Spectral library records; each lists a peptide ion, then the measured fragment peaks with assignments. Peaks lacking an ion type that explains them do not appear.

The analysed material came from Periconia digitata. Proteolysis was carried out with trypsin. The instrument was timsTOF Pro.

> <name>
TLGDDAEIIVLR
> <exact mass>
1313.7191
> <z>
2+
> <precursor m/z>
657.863
# m/z (Th) | height | assignment
387.1780 | 4 | b4
500.3490 | 11 | y4
502.2100 | 4 | b5
607.3370 | 7 | y11 2+
613.4340 | 10 | y5
649.3530 | 4 | precursor-NH3 2+
684.2710 | 6 | b7-H2O
742.4780 | 39 | y6
797.3600 | 3 | b8-H2O
813.5140 | 18 | y7
928.5380 | 12 | y8
1043.5670 | 9 | y9
1100.5900 | 100 | y10
Chance of being right: 0.99

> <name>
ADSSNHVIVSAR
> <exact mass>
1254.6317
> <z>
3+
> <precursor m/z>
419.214
# m/z (Th) | height | assignment
333.1800 | 11 | y3
413.2080 | 5 | precursor-H2O 3+
432.2510 | 30 | y4
545.3320 | 100 | y5
583.7950 | 12 | y11-H2O 2+
584.2840 | 23 | y11-NH3 2+
644.4030 | 74 | y6
693.2930 | 7 | b7-H2O
711.2950 | 8 | b7
781.4680 | 30 | y7
895.5010 | 8 | y8
1052.5200 | 7 | y10-NH3
1069.5640 | 91 | y10
1184.5850 | 81 | y11
Chance of being right: 0.99

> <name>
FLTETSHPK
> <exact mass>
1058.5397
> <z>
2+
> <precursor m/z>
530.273
# m/z (Th) | height | assignment
381.2160 | 3 | y3
400.2020 | 2 | y7 2+
468.2520 | 5 | y4
698.3440 | 9 | y6
781.3790 | 18 | y7-H2O
799.3900 | 100 | y7
816.3830 | 3 | b7
912.4670 | 9 | y8
Chance of being right: 0.99

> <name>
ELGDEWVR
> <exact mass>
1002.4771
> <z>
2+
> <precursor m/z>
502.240
# m/z (Th) | height | assignment
381.1810 | 1 | y6 2+
443.2460 | 3 | y3-NH3
460.2610 | 11 | y3
493.7400 | 2 | precursor-NH3 2+
526.2100 | 4 | b5-H2O
571.2910 | 6 | y4-H2O
589.3050 | 31 | y4
704.3370 | 17 | y5
712.2810 | 1 | b6-H2O
743.3370 | 6 | y6-H2O
761.3510 | 100 | y6
874.4410 | 8 | y7
Chance of being right: 0.99

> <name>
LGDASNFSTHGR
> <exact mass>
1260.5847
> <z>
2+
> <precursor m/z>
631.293
# m/z (Th) | height | assignment
232.1370 | 4 | y2
286.1350 | 4 | b3
409.6910 | 5 | y7 2+
488.7240 | 18 | y9 2+
557.2670 | 5 | y5
566.2450 | 3 | y11-NH3 2+
622.7870 | 2 | precursor-NH3 2+
686.3330 | 6 | y6-H2O
704.3400 | 23 | y6
705.3290 | 5 | b7
905.4140 | 22 | y8
1148.5300 | 4 | y11
1261.5760 | 100 | precursor
Chance of being right: 0.99